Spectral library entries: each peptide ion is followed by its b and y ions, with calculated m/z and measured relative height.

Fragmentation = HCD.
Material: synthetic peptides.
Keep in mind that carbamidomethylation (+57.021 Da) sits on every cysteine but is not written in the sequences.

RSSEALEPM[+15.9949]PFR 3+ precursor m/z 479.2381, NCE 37
175.119 | 24.7 = y1
210.124 | 2.3 = y3^2
230.611 | 0.7 = b4^2
244.140 | 1.9 = b2
266.130 | 1.0 = b5^2
283.641 | 0.8 = y4^2
322.187 | 4.4 = y2
322.672 | 0.6 = b6^2
331.172 | 4.0 = b3
332.168 | 25.5 = y5^2
419.240 | 91.3 = y3
435.719 | 0.4 = b8^2
460.215 | 57.7 = b4
531.252 | 100.0 = b5
553.271 | 0.4 = y9^2
566.276 | 11.4 = y4
644.336 | 47.1 = b6
663.328 | 32.8 = y5
773.379 | 24.4 = b7
792.371 | 1.2 = y6

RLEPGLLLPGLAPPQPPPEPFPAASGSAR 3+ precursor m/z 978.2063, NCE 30
175.119 | 3.4 = y1
246.156 | 1.1 = y2
358.688 | 5.7 = y8^2
390.210 | 1.4 = y4
390.242 | 1.6 = b7^2
399.235 | 7.9 = b3
446.784 | 2.4 = b8^2
477.242 | 3.0 = y5
480.749 | 6.9 = y10^2
523.821 | 1.3 = b10^2
548.279 | 3.1 = y6
580.364 | 1.1 = b11^2
593.796 | 9.2 = y12^2
619.316 | 1.8 = y7
642.323 | 100.0 = y13^2
666.393 | 3.4 = b6
690.849 | 98.9 = y14^2
716.369 | 21.1 = y8
754.878 | 1.5 = y15^2
779.477 | 11.4 = b7
803.405 | 1.4 = y16^2
825.490 | 1.4 = b16^2
851.931 | 77.9 = y17^2
863.437 | 2.9 = y9
892.561 | 32.7 = b8
960.490 | 43.1 = y10
1021.029 | 1.2 = y21^2
1046.636 | 8.9 = b10
1089.532 | 4.5 = y11
1159.720 | 13.4 = b11
1186.585 | 27.1 = y12
1230.757 | 81.2 = b12
1283.638 | 33.0 = y13
1327.810 | 1.2 = b13
1380.691 | 55.8 = y14
1424.862 | 1.3 = b14
1508.749 | 2.6 = y15
1552.921 | 41.2 = b15
1605.802 | 8.4 = y16
1702.855 | 5.9 = y17

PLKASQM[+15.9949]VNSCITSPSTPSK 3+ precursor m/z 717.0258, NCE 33
147.113 | 25.4 = y1
211.144 | 10.7 = b2
234.145 | 8.8 = y2
260.142 | 5.8 = y5^2
308.669 | 11.2 = y6^2
313.187 | 9.7 = b6^2
331.198 | 81.2 = y3
339.239 | 5.5 = b3
386.705 | 6.5 = b7^2
432.245 | 5.6 = y4
519.277 | 7.4 = y5
536.776 | 7.4 = b10^2
616.330 | 76.6 = y6
703.362 | 44.9 = y7
772.402 | 6.3 = b7
804.410 | 100.0 = y8
871.471 | 8.0 = b8
917.494 | 33.7 = y9
985.514 | 7.4 = b9
1077.525 | 22.2 = y10
1164.557 | 7.0 = y11
1278.599 | 6.9 = y12

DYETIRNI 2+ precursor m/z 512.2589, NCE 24
132.102 | 4.1 = y1
246.145 | 5.8 = y2
279.098 | 49.1 = b2
373.214 | 1.4 = y6^2
389.690 | 1.3 = b6^2
402.246 | 21.4 = y3
408.140 | 16.1 = b3
446.712 | 1.5 = b7^2
454.745 | 3.4 = y7^2
509.188 | 7.6 = b4
515.330 | 25.8 = y4
616.378 | 78.5 = y5
622.272 | 0.9 = b5
745.420 | 100.0 = y6
778.373 | 8.6 = b6
892.416 | 7.5 = b7

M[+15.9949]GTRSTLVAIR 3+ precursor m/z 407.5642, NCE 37
175.119 | 71.5 = y1
180.124 | 0.6 = y3^2
205.064 | 1.5 = b2
229.658 | 1.6 = y4^2
275.126 | 1.1 = b5^2
288.203 | 19.7 = y2
325.650 | 0.6 = b6^2
359.240 | 100.0 = y3
458.309 | 80.6 = y4
462.213 | 0.9 = b4
508.814 | 5.6 = y9^2
537.325 | 19.4 = y10^2
549.245 | 3.2 = b5
571.393 | 17.9 = y5
650.293 | 9.4 = b6
672.440 | 4.7 = y6
759.472 | 9.8 = y7
763.377 | 4.5 = b7

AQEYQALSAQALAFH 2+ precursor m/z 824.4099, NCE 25
156.077 | 22.1 = y1
200.103 | 68.4 = b2
303.145 | 20.6 = y2
329.146 | 68.5 = b3
374.182 | 43.0 = y3
487.266 | 16.1 = y4
492.209 | 30.8 = b4
558.303 | 22.2 = y5
578.809 | 2.4 = y11^2
620.267 | 18.5 = b5
660.341 | 5.2 = y12^2
686.362 | 18.2 = y6
691.305 | 28.8 = b6
724.862 | 3.6 = y13^2
757.399 | 36.7 = y7
788.891 | 3.5 = y14^2
804.389 | 21.0 = b7
844.431 | 100.0 = y8
891.421 | 6.8 = b8
957.515 | 61.2 = y9
962.458 | 4.4 = b9
1028.552 | 65.6 = y10
1090.516 | 3.3 = b10
1156.611 | 32.2 = y11
1161.553 | 5.6 = b11
1274.638 | 4.6 = b12
1319.674 | 24.8 = y12
1345.675 | 1.6 = b13
1448.717 | 18.8 = y13

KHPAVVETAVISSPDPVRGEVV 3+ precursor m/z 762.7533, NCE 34
118.086 | 9.7 = y1
217.155 | 5.9 = y2
266.161 | 18.2 = b2
431.743 | 8.4 = b8^2
467.261 | 20.4 = b9^2
484.264 | 10.6 = y9^2
516.795 | 12.7 = b10^2
533.319 | 5.0 = b5
755.441 | 100.0 = y7
761.430 | 6.4 = b7
763.415 | 53.6 = y15^2
862.478 | 8.0 = b8
870.468 | 11.5 = y8
933.515 | 28.7 = b9
967.521 | 51.2 = y9
1032.584 | 28.5 = b10
1054.553 | 16.7 = y10
1141.585 | 31.3 = y11
1254.669 | 9.1 = y12

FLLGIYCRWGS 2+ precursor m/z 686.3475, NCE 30
261.160 | 67.4 = b2
349.151 | 1.5 = y3
374.244 | 4.7 = b3
414.677 | 2.0 = y6^2
431.265 | 14.4 = b4
471.219 | 1.6 = y7^2
505.252 | 6.1 = y4
544.349 | 3.8 = b5
556.271 | 7.0 = y9^2
665.282 | 22.6 = y5
828.346 | 80.4 = y6
941.430 | 18.9 = y7
998.451 | 100.0 = y8
1023.544 | 1.8 = b8
1111.535 | 66.9 = y9
1224.619 | 3.2 = y10

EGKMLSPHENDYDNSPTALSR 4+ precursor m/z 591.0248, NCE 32
175.119 | 7.7 = y1
187.071 | 0.7 = b2
188.121 | 0.4 = y3^2
223.640 | 0.9 = y4^2
262.151 | 12.0 = y2
274.164 | 0.6 = y5^2
315.166 | 3.8 = b3
322.690 | 70.1 = y6^2
366.206 | 3.8 = y7^2
375.235 | 23.7 = y3
440.721 | 2.6 = b8^2
446.207 | 7.6 = b4
446.272 | 46.6 = y4
505.242 | 2.1 = b9^2
547.320 | 54.5 = y5
559.291 | 9.6 = b5
562.264 | 2.5 = b10^2
573.242 | 7.2 = b15^3
619.777 | 20.8 = b11^2
619.786 | 20.8 = y11^2
644.373 | 100.0 = y6
701.309 | 8.9 = b12^2
731.405 | 6.2 = y7
758.822 | 23.7 = b13^2
815.844 | 12.7 = b14^2
845.448 | 1.3 = y8
859.360 | 4.9 = b15^2
880.435 | 1.3 = b8
1009.477 | 1.2 = b9
1238.547 | 0.6 = b11

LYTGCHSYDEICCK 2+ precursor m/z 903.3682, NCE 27
147.113 | 8.0 = y1
277.155 | 11.7 = b2
307.143 | 47.7 = y2
467.174 | 53.5 = y3
580.258 | 23.5 = y4
606.245 | 10.7 = y9^2
686.260 | 10.8 = y10^2
709.301 | 19.0 = y5
714.771 | 27.1 = y11^2
732.313 | 21.9 = b6
765.294 | 100.0 = y12^2
824.328 | 16.6 = y6
846.826 | 34.1 = y13^2
982.409 | 8.1 = b8
987.391 | 16.0 = y7
1074.423 | 36.8 = y8
1097.436 | 17.7 = b9
1211.482 | 21.7 = y9
1226.478 | 17.9 = b10
1339.562 | 24.3 = b11
1428.534 | 13.0 = y11
1499.593 | 15.4 = b12
1529.582 | 14.1 = y12

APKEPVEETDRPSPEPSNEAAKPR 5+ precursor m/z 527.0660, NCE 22
169.097 | 3.6 = b2
262.147 | 9.1 = b5^2
271.674 | 2.5 = y5^2
272.172 | 1.4 = y2
311.682 | 20.4 = b6^2
323.842 | 7.2 = y9^3
376.203 | 24.9 = b7^2
399.207 | 7.6 = y11^3
418.210 | 1.3 = b11^3
426.235 | 4.4 = b4
436.733 | 1.4 = y8^2
440.724 | 10.7 = b8^2
460.569 | 1.6 = y13^3
471.304 | 2.8 = y4
485.259 | 62.6 = y9^2
491.248 | 3.2 = b9^2
512.602 | 1.9 = y14^3
523.287 | 18.2 = b5
542.341 | 2.4 = y5
549.781 | 3.4 = y10^2
550.945 | 9.3 = y15^3
554.937 | 8.0 = b15^3
584.627 | 35.6 = y16^3
598.307 | 9.7 = y11^2
616.299 | 3.0 = b17^3
622.356 | 17.6 = b6
626.812 | 1.7 = b11^2
627.641 | 75.5 = y17^3
641.823 | 10.0 = y12^2
670.656 | 100.0 = y18^3
718.854 | 6.6 = b13^2
736.029 | 2.2 = y20^3
751.398 | 4.0 = b7
831.902 | 2.0 = b15^2

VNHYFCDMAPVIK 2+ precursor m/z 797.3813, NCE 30
147.113 | 38.0 = y1
260.197 | 58.3 = y2
351.178 | 93.5 = b3
359.265 | 3.1 = y3
456.318 | 100.0 = y4
514.241 | 24.7 = b4
527.355 | 11.9 = y5
569.726 | 12.6 = b9^2
618.252 | 5.1 = b10^2
658.396 | 17.0 = y6
661.309 | 12.3 = b5
690.826 | 67.0 = y11^2
747.847 | 15.2 = y12^2
773.423 | 10.9 = y7
821.340 | 9.8 = b6
933.453 | 34.5 = y8
936.367 | 23.1 = b7
1067.407 | 15.9 = b8
1080.522 | 81.6 = y9
1138.444 | 56.8 = b9
1235.497 | 4.4 = b10
1243.585 | 60.4 = y10
1334.566 | 11.6 = b11
1380.644 | 5.1 = y11